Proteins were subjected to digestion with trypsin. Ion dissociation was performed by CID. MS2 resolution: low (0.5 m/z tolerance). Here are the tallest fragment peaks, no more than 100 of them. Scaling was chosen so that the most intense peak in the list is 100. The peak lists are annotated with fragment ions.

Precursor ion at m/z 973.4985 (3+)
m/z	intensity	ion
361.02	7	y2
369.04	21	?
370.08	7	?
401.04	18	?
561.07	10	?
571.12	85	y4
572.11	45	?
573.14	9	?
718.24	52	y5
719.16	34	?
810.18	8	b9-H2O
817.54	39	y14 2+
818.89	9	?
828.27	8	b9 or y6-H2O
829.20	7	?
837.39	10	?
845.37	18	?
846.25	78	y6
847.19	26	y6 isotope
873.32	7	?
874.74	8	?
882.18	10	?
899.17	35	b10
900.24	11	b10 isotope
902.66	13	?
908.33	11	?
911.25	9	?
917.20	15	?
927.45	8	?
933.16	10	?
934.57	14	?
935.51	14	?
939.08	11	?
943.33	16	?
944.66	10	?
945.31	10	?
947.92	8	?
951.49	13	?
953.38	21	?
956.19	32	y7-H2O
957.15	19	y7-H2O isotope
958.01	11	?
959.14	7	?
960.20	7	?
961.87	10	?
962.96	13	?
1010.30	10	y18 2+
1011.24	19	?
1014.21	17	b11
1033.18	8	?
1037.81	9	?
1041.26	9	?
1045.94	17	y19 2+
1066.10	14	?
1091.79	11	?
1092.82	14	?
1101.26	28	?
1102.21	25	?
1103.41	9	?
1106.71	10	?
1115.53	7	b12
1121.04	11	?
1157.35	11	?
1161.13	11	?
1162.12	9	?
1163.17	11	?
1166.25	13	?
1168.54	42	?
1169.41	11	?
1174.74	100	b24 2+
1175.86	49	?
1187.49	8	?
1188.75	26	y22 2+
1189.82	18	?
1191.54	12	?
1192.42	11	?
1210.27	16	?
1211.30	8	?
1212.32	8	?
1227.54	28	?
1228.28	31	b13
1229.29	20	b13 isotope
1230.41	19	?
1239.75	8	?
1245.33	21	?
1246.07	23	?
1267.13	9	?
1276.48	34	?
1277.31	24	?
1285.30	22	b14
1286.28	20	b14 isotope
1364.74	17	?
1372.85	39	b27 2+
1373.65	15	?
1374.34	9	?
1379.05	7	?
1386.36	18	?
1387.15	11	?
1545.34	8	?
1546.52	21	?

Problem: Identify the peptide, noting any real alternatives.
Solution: TATGVLGDLADTLGPSAGSM[Oxidation]IQQFPLWR (almost certain)

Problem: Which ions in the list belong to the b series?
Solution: b10, b11, b12, b13, b14, b24 and b27.

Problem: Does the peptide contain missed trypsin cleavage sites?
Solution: No.

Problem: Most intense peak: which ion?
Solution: Identity of m/z 1174.74: b24 2+ - the first 24 residues (TATGVLGDLADTLGPSAGSMIQQF), charge 2+.

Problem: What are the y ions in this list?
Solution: y2, y4, y5, y6, y14, y18, y19 and y22.